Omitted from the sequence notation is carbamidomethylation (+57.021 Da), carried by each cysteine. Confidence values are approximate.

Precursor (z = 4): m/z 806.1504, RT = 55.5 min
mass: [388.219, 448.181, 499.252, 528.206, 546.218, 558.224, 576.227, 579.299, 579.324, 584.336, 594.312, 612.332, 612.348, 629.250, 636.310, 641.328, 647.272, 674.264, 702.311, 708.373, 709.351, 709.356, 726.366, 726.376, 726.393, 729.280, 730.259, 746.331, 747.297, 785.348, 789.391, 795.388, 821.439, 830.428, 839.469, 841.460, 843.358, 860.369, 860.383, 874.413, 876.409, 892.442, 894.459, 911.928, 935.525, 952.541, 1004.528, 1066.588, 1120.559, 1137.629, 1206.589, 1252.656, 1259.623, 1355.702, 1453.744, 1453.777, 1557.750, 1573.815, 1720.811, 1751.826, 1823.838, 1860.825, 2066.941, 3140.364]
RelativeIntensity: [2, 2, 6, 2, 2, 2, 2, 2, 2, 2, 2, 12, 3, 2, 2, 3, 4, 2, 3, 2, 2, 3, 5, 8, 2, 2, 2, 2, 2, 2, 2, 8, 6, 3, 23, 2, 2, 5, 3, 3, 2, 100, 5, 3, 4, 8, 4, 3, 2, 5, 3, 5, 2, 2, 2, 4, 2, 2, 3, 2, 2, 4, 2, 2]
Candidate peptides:
1. IEQQINILNADFAGTNSDASNIPSEFDAVK, probability 90%
Molecular formula: C139H217N37O51; Theoretical neutral mass: 3220.5524 Da; Intensity explained: 67%; Observed mass: 3220.572 Da
What each peak is: y8 (892.44), b7 (839.47), b5 (612.33), b6 (726.38), b8 (952.54), y7 (795.39), b4 (499.25), b11 (1252.66), b10 (1137.63), int PSEFDA (647.27), b8-NH3 (935.53), b9 (1066.59), y11 (1206.59), y18++ (911.93), b6-NH3 (709.35), int NADF (448.18), b6-H2O (708.37), y20-H2O (2066.94), b13-NH3 (1453.74), a5 (584.34), int PSEFD (576.23), y17 (1751.83), y12-H2O (1259.62), y17++ (876.41)

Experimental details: Sample source (organism): Chryseobacterium nematophagum. The sample: material: culture supernatant (secreted proteins); genotype: wild type; time: overnight culture; extract: TCA precipitation. The digest was prepared with trypsin. The peptides were measured on timsTOF HT.